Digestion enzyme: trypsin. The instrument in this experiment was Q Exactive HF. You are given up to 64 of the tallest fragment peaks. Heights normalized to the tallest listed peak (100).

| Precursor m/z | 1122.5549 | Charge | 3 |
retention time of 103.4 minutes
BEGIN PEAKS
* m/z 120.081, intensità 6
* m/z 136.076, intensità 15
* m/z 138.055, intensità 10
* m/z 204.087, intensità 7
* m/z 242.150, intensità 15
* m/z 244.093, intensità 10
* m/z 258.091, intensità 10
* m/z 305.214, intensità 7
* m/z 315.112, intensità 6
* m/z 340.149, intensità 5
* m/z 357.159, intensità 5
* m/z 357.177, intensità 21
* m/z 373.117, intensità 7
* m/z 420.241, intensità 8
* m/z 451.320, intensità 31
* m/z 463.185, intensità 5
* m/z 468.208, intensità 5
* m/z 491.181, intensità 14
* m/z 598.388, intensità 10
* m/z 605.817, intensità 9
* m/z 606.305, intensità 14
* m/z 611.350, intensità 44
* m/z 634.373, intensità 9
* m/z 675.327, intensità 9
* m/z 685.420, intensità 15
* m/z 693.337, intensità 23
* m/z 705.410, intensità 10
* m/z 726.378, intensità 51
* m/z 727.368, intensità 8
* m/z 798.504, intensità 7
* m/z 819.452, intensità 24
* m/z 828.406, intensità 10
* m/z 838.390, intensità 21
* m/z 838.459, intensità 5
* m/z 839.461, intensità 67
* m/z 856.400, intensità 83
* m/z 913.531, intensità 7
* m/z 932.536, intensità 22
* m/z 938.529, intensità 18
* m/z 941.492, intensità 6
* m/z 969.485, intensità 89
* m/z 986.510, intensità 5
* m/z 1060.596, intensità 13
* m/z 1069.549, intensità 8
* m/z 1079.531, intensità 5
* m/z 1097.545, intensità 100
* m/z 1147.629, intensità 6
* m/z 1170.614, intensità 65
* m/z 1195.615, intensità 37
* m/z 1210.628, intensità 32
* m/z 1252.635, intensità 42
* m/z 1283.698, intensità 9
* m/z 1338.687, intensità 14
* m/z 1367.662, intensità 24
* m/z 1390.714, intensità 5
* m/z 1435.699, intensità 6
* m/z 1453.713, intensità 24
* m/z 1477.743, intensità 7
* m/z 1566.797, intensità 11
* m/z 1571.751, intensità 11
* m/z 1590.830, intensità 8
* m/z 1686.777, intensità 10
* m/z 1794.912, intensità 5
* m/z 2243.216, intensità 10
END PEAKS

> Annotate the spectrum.
- b7, 1097.545
- b6, 969.485
- b5, 856.400
- y4, 839.461
- y3, 726.378
- y2, 611.350
- y8, 1252.635
- y7, 1195.615
- b8, 1210.628
- y1, 451.320
- y9, 1367.662
- b10, 1453.713
- b4, 693.337
- LQD internal, 357.177
- b5-18, 838.390
- y5, 938.529
- Imm-Y, 136.076
- LQ internal, 242.150
- b9, 1338.687
- b3, 606.305
- b11, 1566.797
- y11, 1571.751
- QD internal, 244.093
- PC[Carbamidomethyl] internal, 258.091
- y12, 1686.777
- a5, 828.406
- b4-18, 675.327
- b1, 420.241
- a7, 1069.549
- cleaved tag, 305.214
- GPC[Carbamidomethyl] internal, 315.112
- Imm-F, 120.081
- a6, 941.492
- b10-18, 1435.699
- PC[Carbamidomethyl]V internal, 357.159
- b13, 1794.912
- b7-18, 1079.531

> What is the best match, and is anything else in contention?
[TMTpro]-DGESYLQLQDLLDGFDGPC[Carbamidomethyl]VLDC[Carbamidomethyl]K[TMTpro] (confidence 99%)

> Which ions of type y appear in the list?
y1, y2, y3, y4, y5, y7, y8, y9, y11 and y12.

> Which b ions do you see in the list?
b1, b3, b4, b5, b6, b7, b8, b9, b10, b11 and b13.

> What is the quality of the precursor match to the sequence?
Referenced to the computed m/z of 1122.5557, the error is -0.7 ppm.

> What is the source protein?
Inositol-trisphosphate 3-kinase A (Itpka, P17105), residues 239 to 262.